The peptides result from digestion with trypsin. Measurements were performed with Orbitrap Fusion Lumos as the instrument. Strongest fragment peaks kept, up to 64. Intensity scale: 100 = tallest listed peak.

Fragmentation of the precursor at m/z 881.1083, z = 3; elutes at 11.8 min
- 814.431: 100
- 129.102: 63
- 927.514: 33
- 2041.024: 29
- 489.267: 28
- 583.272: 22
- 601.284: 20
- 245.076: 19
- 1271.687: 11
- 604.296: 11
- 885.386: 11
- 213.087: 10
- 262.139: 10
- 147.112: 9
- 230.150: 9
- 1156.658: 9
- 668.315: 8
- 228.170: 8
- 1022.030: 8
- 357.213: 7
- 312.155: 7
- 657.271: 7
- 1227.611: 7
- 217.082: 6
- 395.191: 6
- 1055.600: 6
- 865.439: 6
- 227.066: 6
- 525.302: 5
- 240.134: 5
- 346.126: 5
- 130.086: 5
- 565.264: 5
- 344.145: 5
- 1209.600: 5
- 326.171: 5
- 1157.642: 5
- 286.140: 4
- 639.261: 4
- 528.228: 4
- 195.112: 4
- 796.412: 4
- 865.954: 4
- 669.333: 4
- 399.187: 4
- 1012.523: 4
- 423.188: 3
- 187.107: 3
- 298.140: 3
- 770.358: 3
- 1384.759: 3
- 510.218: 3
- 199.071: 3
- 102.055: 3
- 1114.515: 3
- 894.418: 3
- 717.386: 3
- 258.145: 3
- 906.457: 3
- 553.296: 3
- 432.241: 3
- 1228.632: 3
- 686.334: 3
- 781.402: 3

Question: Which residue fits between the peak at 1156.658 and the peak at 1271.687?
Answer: The observed gap, 115.029, agrees with the residue mass of aspartate (D), 115.027.

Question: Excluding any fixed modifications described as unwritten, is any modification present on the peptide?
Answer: The answer is no.

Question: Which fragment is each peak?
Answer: [(147.112, "y1+"), (262.139, "y2+"), (432.241, "y4+"), (489.267, "y5+"), (604.296, "y6+"), (717.386, "y7+"), (814.431, "y8+"), (927.514, "y9+"), (1055.600, "y10+"), (1156.658, "y11+"), (1271.687, "y12+"), (1384.759, "y13+"), (865.439, "y16++"), (2041.024, "y19+"), (245.076, "b2+"), (344.145, "b3+"), (601.284, "b5+"), (129.102, "y1-H2O+"), (130.086, "y1-NH3+"), (357.213, "y3-H2O+"), (796.412, "y8-H2O+"), (906.457, "y17-NH3++"), (1012.523, "y19-NH3++"), (227.066, "b2-H2O+"), (583.272, "b5-H2O+"), (894.418, "b8-H2O+"), (102.055, "a1+"), (217.082, "a2+"), (187.107, "VS internal"), (213.087, "PD internal"), (228.170, "VK internal"), (230.150, "TK internal"), (240.134, "KE-H2O internal"), (258.145, "KE internal"), (286.140, "LDG internal"), (312.155, "PDV internal"), (326.171, "PLD internal"), (346.126, "SEE internal"), (399.187, "PDVS internal"), (528.228, "PDVSE internal"), (553.296, "PLDGGL internal"), (657.271, "PDVSEE internal")]

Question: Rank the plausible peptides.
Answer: EDVKEPDVSEELDTKLPLDGGLDK (0.99)